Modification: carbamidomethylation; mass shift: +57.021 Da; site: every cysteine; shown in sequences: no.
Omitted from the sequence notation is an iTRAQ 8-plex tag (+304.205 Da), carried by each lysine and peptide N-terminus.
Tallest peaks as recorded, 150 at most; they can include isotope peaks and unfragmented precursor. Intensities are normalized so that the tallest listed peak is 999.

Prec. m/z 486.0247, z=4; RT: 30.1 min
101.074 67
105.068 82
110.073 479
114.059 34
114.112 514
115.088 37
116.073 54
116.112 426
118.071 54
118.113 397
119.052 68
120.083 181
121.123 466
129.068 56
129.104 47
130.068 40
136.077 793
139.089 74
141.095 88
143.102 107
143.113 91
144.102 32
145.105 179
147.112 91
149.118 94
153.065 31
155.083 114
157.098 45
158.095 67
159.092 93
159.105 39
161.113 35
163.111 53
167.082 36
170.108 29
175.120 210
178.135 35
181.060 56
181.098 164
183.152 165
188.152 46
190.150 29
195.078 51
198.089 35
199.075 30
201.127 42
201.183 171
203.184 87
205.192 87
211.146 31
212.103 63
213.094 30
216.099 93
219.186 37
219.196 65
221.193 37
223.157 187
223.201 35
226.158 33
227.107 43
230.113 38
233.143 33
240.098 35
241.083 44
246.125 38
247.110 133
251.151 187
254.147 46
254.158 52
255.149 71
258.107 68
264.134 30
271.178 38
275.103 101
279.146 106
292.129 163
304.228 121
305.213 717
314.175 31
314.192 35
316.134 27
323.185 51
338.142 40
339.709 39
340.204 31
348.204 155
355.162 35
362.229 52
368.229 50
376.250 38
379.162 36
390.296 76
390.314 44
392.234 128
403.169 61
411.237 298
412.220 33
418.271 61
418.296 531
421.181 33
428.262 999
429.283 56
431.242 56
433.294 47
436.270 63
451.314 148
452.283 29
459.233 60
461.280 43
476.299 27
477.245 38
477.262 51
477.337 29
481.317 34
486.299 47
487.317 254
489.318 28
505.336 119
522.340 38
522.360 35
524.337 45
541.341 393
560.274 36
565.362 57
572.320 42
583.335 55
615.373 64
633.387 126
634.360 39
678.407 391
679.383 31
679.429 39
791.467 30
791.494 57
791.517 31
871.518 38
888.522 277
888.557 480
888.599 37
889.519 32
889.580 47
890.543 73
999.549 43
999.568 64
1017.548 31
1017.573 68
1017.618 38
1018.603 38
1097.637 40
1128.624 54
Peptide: LSQYQEPIHLPGVR [99%]
Modifications: only the fixed ones; Molecular formula: C81[13C]7H141N24[15N]O24; Share of listed intensity explained: 57%; Bonds covered: 10 of 13; From protein: Propionyl-CoA carboxylase alpha chain, mitochondrial (PCCA, A0ABI7WMW2); Position in protein: 446-459; Taxon: Felis catus; Observed mass: 1940.070 Da
Interpreted peaks: {"175.120": "y1+", "428.262": "y4+", "541.341": "y5+", "271.178": "y5++", "678.407": "y6+", "339.709": "y6++", "791.494": "y7+", "888.557": "y8+", "1017.573": "y9+", "418.296": "b1+", "505.336": "b2+", "633.387": "b3+", "158.095": "y1-NH3+", "411.237": "y4-NH3+", "871.518": "y8-NH3+", "436.270": "y8-NH3++", "999.568": "y9-H2O+", "1128.624": "y10-NH3+", "615.373": "b3-H2O+", "390.296": "a1+", "477.337": "a2+", "129.104": "int GV-CO", "155.083": "int PG", "157.098": "int GV", "183.152": "int PI-CO", "198.089": "int SQ-H2O", "211.146": "int PI", "216.099": "int SQ", "223.157": "int IH-CO", "230.113": "int QE-CO", "240.098": "int QE-H2O", "251.151": "int IH", "258.107": "int QE", "264.134": "int QY-CO", "292.129": "int QY", "348.204": "int PIH", "355.162": "int QEP", "379.162": "int SQY", "477.245": "int EPIH", "110.073": "immonium H", "136.077": "immonium Y", "305.213": "tag ion", "114.112": "tag reporter", "116.112": "tag reporter", "118.113": "tag reporter"}

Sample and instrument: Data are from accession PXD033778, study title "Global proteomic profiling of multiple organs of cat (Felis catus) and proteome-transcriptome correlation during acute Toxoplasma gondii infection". Derived from Felis catus. Cats were orally infected with Toxoplasma gondii PRU cysts or given PBS, and six organs were harvested on day 7 post-infection. iTRAQ 8-plex proteomics compared infected and control cats in each organ. Experimental condition: time: 7 days post-infection. The peptides come from proteins digested with trypsin. The mass spectrometer was TripleTOF 5600.